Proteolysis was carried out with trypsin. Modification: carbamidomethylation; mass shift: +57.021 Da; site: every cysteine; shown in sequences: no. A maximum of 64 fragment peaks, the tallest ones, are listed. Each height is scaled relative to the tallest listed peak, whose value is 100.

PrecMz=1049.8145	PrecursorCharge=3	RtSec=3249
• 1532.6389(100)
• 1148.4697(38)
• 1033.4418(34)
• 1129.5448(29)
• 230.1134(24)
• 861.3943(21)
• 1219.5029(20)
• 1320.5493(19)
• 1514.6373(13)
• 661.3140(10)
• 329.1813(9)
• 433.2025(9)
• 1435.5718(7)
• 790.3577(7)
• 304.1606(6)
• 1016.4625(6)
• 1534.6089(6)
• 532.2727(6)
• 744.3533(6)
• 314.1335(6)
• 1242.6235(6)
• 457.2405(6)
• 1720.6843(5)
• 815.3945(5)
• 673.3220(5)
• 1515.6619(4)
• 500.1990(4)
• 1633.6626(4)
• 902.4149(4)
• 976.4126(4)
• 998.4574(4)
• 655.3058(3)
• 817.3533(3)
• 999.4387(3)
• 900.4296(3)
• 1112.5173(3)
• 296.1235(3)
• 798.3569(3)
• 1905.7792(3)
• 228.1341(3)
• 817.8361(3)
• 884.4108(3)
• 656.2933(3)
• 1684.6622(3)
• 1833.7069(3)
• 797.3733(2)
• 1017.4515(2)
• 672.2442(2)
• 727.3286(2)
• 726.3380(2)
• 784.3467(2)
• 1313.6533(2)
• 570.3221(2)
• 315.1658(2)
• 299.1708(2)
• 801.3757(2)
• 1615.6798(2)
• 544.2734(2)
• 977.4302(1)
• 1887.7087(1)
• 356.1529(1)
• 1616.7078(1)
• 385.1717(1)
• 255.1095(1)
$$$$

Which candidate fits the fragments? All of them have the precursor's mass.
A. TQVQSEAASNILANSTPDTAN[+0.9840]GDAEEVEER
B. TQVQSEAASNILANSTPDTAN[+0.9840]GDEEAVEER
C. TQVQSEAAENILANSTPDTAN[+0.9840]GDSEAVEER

A, TQVQSEAASNILANSTPDTAN[+0.9840]GDAEEVEER. The b and y ions that match come to 29 for A, 27 for B and 10 for C.

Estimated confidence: firm
Peak annotations:
y14	1532.6389
y10	1148.4697
y9	1033.4418
b11	1129.5448
b2	230.1134
y7	861.3943
y11	1219.5029
y12	1320.5493
y14-H2O	1514.6373
y5	661.3140
b3	329.1813
y3	433.2025
y13	1435.5718
y6	790.3577
y2	304.1606
b10	1016.4625
y4	532.2727
b7	744.3533
internal TPD	314.1335
b12	1242.6235
b4	457.2405
y16	1720.6843
b8	815.3945
b6	673.3220
internal PDTAN[+0.9840]	500.1990
y15	1633.6626
b9	902.4149
y8	976.4126
b10-H2O	998.4574
b6-H2O	655.3058
y15++	817.3533
b10-NH3	999.4387
b11-NH3	1112.5173
internal TPD-H2O	296.1235
b8-NH3	798.3569
y18	1905.7792
internal QV	228.1341
b9-H2O	884.4108
b6-NH3	656.2933
b8-H2O	797.3733
b7-NH3	727.3286
b7-H2O	726.3380
b13	1313.6533
internal VQS	315.1658
internal LAN	299.1708
y15-H2O	1615.6798
b5	544.2734
internal PDTA	385.1717